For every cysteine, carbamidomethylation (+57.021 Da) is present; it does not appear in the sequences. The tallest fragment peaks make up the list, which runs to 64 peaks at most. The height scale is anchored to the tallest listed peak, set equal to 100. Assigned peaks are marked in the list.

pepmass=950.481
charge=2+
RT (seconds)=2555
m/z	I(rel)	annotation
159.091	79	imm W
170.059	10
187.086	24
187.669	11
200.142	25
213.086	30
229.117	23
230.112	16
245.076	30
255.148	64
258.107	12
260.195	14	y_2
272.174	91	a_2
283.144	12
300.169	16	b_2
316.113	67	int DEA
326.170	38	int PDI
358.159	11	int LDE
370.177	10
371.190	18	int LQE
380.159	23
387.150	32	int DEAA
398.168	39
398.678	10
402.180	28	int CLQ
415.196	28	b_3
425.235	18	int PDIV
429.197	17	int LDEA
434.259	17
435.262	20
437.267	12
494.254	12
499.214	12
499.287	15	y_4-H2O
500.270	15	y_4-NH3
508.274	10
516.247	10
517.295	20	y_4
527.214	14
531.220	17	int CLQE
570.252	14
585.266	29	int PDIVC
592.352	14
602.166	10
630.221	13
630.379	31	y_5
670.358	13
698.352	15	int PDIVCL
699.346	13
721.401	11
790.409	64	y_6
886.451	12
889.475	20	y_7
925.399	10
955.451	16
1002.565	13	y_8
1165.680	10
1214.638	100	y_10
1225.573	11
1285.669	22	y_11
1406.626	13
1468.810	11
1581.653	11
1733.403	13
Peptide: WLDEAAPDIVCLQELK
Assignment confidence: 90%
Other candidates: -
Modifications: only the fixed ones; Elemental formula: C85H134N20O27S; Calculated monoisotopic mass: 1898.9448 Da; Matched intensity: 56%; Cleavages seen: 10 of 15; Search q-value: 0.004; Species: Flavobacterium johnsoniae; Observed mass: 1898.947 Da; Residues the ladder does not order: W1-L2, E4-A5, P7-D8, Q13-E14, L15-K16

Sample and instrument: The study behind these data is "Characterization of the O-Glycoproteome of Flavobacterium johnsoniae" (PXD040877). The sample is from Flavobacterium johnsoniae UW101. Sample conditions: strain: UW101; material: soluble fraction; extract: SDS-PAGE gel bands, trypsin digest. Proteins were proteolysed with trypsin. Instrument | Orbitrap Fusion Lumos.